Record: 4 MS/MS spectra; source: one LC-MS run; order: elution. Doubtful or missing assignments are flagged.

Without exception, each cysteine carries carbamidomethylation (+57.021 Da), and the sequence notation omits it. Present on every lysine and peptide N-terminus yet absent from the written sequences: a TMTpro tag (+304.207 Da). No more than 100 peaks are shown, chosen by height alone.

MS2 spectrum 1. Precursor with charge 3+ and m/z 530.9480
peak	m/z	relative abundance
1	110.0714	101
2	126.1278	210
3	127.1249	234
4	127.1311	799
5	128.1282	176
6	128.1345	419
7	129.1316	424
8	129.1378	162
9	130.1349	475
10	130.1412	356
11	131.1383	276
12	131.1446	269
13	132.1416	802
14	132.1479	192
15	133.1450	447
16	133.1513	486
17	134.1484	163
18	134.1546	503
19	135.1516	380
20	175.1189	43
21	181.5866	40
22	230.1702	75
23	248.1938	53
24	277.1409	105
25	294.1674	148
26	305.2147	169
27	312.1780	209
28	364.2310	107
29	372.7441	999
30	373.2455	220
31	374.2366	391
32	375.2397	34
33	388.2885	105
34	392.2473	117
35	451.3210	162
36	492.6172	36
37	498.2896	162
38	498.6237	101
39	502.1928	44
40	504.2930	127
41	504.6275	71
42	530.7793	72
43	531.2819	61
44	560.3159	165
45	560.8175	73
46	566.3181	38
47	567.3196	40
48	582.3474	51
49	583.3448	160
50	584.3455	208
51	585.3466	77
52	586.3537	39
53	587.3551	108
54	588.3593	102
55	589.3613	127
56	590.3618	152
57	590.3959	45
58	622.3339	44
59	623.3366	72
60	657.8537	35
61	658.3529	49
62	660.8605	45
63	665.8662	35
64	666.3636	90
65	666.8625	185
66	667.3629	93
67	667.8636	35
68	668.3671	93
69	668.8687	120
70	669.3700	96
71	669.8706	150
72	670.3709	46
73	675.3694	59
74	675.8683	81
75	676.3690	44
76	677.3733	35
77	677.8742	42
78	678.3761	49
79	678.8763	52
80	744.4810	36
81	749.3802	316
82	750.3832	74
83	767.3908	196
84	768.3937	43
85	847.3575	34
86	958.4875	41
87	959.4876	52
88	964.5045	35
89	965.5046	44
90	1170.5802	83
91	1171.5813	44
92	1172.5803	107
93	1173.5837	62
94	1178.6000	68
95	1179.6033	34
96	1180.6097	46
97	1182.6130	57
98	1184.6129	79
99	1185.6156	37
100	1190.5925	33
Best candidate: S[Phospho]PYDHRK, likely, 65% or something else, long shot, 35%
Observed mass: 1589.822 Da
Assignments: 110.0714 Imm-H, 126.1278 tag reporter, 127.1249 tag reporter, 127.1311 tag reporter, 128.1282 tag reporter, 128.1345 tag reporter, 129.1316 tag reporter, 129.1378 tag reporter, 130.1349 tag reporter, 130.1412 tag reporter, 131.1383 tag reporter, 131.1446 tag reporter, 132.1416 tag reporter, 132.1479 tag reporter, 133.1450 tag reporter, 133.1513 tag reporter, 134.1484 tag reporter, 134.1546 tag reporter, 135.1516 tag reporter, 305.2147 intact tag, 364.2310 y3-NH3++, 372.7441 y3++, 373.2455 y3++ iso1, 451.3210 y1, 498.2896 prec-H3PO4+++, 498.6237 prec-H3PO4+++ iso1, 560.3159 y6++, 560.8175 y6++ iso1, 590.3959 y2-NH3, 744.4810 y3, 749.3802 b4-H3PO4, 750.3832 b4-H3PO4 iso1, 847.3575 b4

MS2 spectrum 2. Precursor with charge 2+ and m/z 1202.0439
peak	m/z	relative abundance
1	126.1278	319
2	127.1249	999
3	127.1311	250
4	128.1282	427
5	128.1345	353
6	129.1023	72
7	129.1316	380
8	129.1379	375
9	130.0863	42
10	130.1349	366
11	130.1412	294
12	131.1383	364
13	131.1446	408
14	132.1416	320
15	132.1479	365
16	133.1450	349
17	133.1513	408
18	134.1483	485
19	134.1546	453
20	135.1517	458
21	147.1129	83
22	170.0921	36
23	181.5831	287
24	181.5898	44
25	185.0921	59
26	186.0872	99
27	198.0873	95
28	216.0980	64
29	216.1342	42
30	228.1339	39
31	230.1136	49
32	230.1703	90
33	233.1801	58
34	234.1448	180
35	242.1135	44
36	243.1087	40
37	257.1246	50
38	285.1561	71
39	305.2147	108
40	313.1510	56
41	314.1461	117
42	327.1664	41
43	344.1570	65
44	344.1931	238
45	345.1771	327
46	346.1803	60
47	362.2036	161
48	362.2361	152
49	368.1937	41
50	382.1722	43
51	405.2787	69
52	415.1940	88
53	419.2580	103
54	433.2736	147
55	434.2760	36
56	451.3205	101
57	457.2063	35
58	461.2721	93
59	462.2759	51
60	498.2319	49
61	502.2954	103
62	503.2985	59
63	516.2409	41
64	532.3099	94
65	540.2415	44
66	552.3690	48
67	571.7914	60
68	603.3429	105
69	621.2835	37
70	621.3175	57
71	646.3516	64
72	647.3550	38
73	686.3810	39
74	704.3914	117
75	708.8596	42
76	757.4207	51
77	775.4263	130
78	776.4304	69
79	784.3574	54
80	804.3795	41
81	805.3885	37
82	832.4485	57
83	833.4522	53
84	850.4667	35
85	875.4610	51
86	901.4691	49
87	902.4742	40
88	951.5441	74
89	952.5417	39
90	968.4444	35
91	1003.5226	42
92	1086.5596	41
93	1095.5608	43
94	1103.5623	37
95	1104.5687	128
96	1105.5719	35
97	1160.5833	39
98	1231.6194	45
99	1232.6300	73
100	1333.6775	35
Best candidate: NSDNS[Phospho]YEEEPSNTTK, very likely, 85% or something else, long shot, 15%
Modifications: phosphorylation on S5; Share of listed intensity explained: 60%; Protein match: Phosphoglycerate mutase (PF3D7_1409600, Q8ILZ9); Observed mass: 2402.073 Da
Assignments: 126.1278 tag reporter, 127.1249 tag reporter, 127.1311 tag reporter, 128.1282 tag reporter, 128.1345 tag reporter, 129.1316 tag reporter, 129.1379 tag reporter, 130.1349 tag reporter, 130.1412 tag reporter, 131.1383 tag reporter, 131.1446 tag reporter, 132.1416 tag reporter, 132.1479 tag reporter, 133.1450 tag reporter, 133.1513 tag reporter, 134.1483 tag reporter, 134.1546 tag reporter, 135.1517 tag reporter, 305.2147 intact tag, 419.2580 b1, 451.3205 y1, 552.3690 y2, 621.3175 b3, 804.3795 b5-H3PO4, 805.3885 b5-H3PO4 iso1, 951.5441 y6, 952.5417 y6 iso1

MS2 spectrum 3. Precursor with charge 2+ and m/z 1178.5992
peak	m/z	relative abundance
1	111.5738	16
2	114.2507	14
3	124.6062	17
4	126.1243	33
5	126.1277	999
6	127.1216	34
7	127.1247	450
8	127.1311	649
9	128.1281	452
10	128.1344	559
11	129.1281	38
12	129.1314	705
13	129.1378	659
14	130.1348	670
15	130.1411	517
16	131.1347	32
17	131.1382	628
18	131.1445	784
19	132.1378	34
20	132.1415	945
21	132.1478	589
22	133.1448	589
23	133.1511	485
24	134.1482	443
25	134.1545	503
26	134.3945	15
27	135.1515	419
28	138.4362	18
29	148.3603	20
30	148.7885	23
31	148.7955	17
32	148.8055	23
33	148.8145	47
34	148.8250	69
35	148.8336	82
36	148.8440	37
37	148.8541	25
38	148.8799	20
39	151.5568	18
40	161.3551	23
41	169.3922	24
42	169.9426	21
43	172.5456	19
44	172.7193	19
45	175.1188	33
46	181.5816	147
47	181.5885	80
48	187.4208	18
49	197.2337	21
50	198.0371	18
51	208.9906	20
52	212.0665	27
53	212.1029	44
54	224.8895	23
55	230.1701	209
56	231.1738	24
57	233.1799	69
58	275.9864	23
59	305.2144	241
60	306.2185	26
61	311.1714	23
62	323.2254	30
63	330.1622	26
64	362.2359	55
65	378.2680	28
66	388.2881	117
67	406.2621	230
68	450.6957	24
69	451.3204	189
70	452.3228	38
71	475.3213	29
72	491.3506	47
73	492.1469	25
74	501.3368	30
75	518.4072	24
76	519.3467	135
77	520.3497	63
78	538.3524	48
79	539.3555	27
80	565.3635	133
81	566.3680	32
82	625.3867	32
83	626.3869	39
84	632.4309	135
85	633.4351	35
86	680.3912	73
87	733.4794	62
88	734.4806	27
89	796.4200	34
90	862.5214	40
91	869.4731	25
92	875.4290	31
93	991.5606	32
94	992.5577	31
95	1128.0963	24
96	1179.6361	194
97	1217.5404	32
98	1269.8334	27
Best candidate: TILTEENNNNNDDNK, near certain, 99%
Modifications: only the fixed ones; Share of listed intensity explained: 85%; Protein match: Uncharacterized protein (PF3D7_1364400, A0A5K1K8L4); Observed mass: 2355.184 Da
Assignments: 126.1243 tag reporter, 126.1277 tag reporter, 127.1216 tag reporter, 127.1247 tag reporter, 127.1311 tag reporter, 128.1281 tag reporter, 128.1344 tag reporter, 129.1281 tag reporter, 129.1314 tag reporter, 129.1378 tag reporter, 130.1348 tag reporter, 130.1411 tag reporter, 131.1347 tag reporter, 131.1382 tag reporter, 131.1445 tag reporter, 132.1378 tag reporter, 132.1415 tag reporter, 132.1478 tag reporter, 133.1448 tag reporter, 133.1511 tag reporter, 134.1482 tag reporter, 134.1545 tag reporter, 135.1515 tag reporter, 305.2144 intact tag, 306.2185 intact tag iso1, 378.2680 a1, 406.2621 b1, 451.3204 y1, 452.3228 y1 iso1, 491.3506 a2, 501.3368 b2-H2O, 519.3467 b2, 520.3497 b2 iso1, 565.3635 y2, 566.3680 y2 iso1, 632.4309 b3, 633.4351 b3 iso1, 680.3912 y3, 733.4794 b4, 734.4806 b4 iso1, 862.5214 b5, 991.5606 b6, 992.5577 b6 iso1

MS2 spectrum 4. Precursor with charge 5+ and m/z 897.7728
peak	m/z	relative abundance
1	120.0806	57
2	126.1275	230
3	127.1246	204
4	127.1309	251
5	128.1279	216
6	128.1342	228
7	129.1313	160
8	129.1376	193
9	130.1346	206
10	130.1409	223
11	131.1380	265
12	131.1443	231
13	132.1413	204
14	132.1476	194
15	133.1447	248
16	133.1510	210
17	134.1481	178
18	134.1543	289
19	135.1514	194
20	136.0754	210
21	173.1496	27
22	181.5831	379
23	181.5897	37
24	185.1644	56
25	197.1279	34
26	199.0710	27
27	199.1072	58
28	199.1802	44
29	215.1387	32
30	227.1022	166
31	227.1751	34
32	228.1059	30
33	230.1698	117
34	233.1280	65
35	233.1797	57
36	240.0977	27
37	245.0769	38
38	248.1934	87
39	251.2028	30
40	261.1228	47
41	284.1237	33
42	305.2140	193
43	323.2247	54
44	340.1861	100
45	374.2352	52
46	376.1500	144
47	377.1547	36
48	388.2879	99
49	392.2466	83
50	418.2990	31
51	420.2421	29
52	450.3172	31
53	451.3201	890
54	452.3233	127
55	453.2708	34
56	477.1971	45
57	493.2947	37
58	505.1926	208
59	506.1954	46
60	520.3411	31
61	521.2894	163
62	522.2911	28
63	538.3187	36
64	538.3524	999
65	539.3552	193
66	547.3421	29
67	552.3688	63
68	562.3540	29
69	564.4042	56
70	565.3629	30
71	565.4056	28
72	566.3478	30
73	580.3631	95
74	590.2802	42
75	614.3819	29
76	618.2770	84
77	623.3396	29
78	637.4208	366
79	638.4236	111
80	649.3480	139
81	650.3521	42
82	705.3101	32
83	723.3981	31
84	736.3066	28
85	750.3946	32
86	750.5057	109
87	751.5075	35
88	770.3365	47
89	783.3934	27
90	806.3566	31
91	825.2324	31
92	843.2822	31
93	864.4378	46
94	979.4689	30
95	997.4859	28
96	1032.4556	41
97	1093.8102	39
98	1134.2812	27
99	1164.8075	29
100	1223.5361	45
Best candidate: no confident match
Observed mass: 4483.828 Da

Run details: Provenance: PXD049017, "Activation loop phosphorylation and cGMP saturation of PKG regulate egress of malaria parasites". Organism of origin: Plasmodium falciparum 3D7. The sample: strain: 3D7; material: schizonts; treatment: compound 2 for 2 h then washout for 15 min; extract: phosphopeptides (SMOAC TiO2 and Fe-NTA), high pH reversed-phase fraction; tmt mix: PKG-GFP control, pkg T695A and pkg T695E lines (rapamycin treated), 3 biological x 2 technical replicates; fraction: 4. Proteins were digested with trypsin. Acquired on Orbitrap Eclipse with HCD.